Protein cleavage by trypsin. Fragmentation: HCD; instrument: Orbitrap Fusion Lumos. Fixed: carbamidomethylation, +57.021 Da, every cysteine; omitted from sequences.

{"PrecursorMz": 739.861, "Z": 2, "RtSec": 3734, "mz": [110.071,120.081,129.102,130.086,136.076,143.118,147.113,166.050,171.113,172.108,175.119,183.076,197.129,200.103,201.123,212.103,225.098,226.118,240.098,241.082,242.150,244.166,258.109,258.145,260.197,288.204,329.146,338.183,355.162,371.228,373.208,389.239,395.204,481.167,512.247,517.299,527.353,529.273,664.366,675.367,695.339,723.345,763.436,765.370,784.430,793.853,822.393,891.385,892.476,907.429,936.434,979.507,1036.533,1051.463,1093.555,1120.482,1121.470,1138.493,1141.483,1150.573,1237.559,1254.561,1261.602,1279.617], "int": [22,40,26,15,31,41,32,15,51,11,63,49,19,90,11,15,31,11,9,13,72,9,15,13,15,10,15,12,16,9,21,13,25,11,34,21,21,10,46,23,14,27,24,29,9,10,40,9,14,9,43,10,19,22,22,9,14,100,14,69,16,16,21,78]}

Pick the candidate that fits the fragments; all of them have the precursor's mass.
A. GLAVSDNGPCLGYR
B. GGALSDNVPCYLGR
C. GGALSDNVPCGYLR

A
The matched b and y ions number 11 for A, 2 for B and 3 for C.

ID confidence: 0.90
Annotation: 136.076: Imm-Y, 143.118: a_2, 171.113: b_2, 175.119: y_1, 242.150: b_3, 258.145: int. AVS, 338.183: y_2, 371.228: int. LAVS, 395.204: y_3, 765.370: y_6, 822.393: y_7, 936.434: y_8, 1051.463: y_9, 1120.482: y_10-H2O, 1121.470: y_10-NH3, 1138.493: y_10, 1237.559: y_11
Probably mixed in: AQEGGGSEVFQELK/2 at m/z 739.86, with 147.113: y_1, 200.103: b_2, 260.197: y_2, 329.146: b_3, 389.239: y_3, 517.299: y_4, 664.366: y_5, 763.436: y_6, 892.476: y_7, 979.507: y_8, 1036.533: y_9, 1093.555: y_10, 1150.573: y_11, 1279.617: y_12